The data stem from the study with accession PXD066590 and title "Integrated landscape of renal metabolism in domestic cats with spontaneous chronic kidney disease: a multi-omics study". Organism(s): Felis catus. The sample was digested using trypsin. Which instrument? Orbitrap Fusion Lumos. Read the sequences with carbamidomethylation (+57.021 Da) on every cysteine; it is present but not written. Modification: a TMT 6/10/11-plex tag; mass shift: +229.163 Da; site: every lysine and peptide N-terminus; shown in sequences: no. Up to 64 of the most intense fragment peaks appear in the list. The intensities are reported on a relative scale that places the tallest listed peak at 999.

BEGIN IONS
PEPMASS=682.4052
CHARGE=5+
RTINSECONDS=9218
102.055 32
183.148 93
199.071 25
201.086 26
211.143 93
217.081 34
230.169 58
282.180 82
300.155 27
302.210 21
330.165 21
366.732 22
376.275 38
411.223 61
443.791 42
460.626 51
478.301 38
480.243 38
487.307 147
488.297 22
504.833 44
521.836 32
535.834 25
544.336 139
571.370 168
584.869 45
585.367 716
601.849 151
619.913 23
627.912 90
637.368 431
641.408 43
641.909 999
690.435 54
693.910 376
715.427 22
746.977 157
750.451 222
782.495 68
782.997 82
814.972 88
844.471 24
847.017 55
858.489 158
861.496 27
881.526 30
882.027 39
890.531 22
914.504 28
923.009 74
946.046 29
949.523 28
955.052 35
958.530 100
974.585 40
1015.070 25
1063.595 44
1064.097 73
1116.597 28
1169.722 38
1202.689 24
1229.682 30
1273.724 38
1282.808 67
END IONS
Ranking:
1) GLKESPVIPLAESELLADILEEARK (99%)
Mods: only the fixed ones | Elemental formula: C145[13C]12H266N33[15N]3O46 | Precursor mass error: +0.0 ppm | Explained intensity: 90% | Bonds covered: 20 of 24 | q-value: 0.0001 | Protein: Trans-1,2-dihydrobenzene-1,2-diol dehydrogenase (BAX, A0ABI7Y8B6) | Location: 300-324 | Taxon: Felis catus | Measured neutral mass: 3406.990 Da | Order taken from the database: G1-E4, A23-R24
What each peak is: 102.055 = imm(E), 183.148 = internal IP-CO, 199.071 = internal ES-H2O, 201.086 = internal AE, 211.143 = internal IP, 217.081 = internal ES, 230.169 = cleaved tag, 282.180 = internal PLA, 300.155 = internal LAD, 302.210 = y3(2+), 330.165 = internal SEL, 366.732 = y4(2+), 376.275 = y1, 411.223 = internal PLAE, 443.791 = b4(2+), 478.301 = b5-H2O(2+), 487.307 = b5(2+), 535.834 = b6(2+), 544.336 = y7(2+), 585.367 = b7(2+), 601.849 = y8(2+), 637.368 = y9(2+), 641.909 = b8(2+), 690.435 = b9(2+), 693.910 = y10(2+), 715.427 = y4-NH3, 746.977 = b10(2+), 750.451 = y11(2+), 782.495 = b11(2+), 782.997 = b11(2+) 13C, 814.972 = y12(2+), 844.471 = y5-NH3, 847.017 = b12(2+), 858.489 = y13(2+), 861.496 = y5, 881.526 = b13-H2O(2+), 882.027 = b13-NH3(2+), 890.531 = b13(2+), 914.504 = y14-NH3(2+), 923.009 = y14(2+), 946.046 = b14-H2O(2+), 949.523 = y15-H2O(2+), 955.052 = b14(2+), 958.530 = y15(2+), 974.585 = y6, 1015.070 = y16(2+), 1063.595 = y17(2+), 1064.097 = y17(2+) 13C, 1169.722 = b7, 1202.689 = y8, 1273.724 = y9, 1282.808 = b8